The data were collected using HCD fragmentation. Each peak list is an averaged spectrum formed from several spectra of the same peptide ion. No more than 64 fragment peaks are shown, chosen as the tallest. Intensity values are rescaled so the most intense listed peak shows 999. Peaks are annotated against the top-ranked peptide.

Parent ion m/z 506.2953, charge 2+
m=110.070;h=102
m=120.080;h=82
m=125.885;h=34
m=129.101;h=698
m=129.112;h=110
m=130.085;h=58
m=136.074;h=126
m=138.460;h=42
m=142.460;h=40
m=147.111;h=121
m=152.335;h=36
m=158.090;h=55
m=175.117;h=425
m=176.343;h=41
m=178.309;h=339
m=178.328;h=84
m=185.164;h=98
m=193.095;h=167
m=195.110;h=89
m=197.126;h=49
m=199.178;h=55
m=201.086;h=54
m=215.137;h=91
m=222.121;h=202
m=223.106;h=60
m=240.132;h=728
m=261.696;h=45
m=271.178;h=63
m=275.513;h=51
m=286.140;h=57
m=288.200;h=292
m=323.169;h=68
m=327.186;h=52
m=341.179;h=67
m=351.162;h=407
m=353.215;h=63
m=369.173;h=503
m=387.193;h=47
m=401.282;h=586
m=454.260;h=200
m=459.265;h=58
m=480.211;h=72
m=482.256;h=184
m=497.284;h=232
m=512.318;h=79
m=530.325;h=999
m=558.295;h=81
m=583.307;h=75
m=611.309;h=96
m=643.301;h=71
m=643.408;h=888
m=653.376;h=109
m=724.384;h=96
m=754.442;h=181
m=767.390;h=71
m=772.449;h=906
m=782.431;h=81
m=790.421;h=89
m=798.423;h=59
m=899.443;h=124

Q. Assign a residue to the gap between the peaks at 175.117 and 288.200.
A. The difference is 113.083, which corresponds to leucine or isoleucine (L/I), residue mass 113.084.

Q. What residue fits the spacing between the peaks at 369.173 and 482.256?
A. Between the peaks lies a gap of 113.083, matching leucine or isoleucine (L/I), for which the residue mass is 113.084.

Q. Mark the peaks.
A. 530.325 = y_4, 772.449 = y_6, 643.408 = y_5, 240.132 = b_2, 401.282 = y_3, 369.173 = b_3, 175.117 = y_1, 351.162 = b_3-H2O, 288.200 = y_2, 497.284 = prec-H2O²⁺, 222.121 = b_2-H2O, 454.260 = a_4, 482.256 = b_4, 754.442 = y_6-H2O, 129.112 = imm(R), 724.384 = b_6, 512.318 = y_4-H2O, 341.179 = a_3, 223.106 = b_2-NH3, 158.090 = y_1-NH3

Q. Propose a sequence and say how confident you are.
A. {"E[Glu->pyro-Glu]KELELIR": "99%"}

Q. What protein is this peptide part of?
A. CDP-diacylglycerol--serine O-phosphatidyltransferase PssA (pssA, P23830), residues 402 to 409.

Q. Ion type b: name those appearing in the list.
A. b2, b3, b4 and b6.

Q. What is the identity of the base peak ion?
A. The signal at m/z 530.325 corresponds to y_4, namely the last 4 residues (ELIR), charge 1+.

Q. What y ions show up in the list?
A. y1, y2, y3, y4, y5 and y6.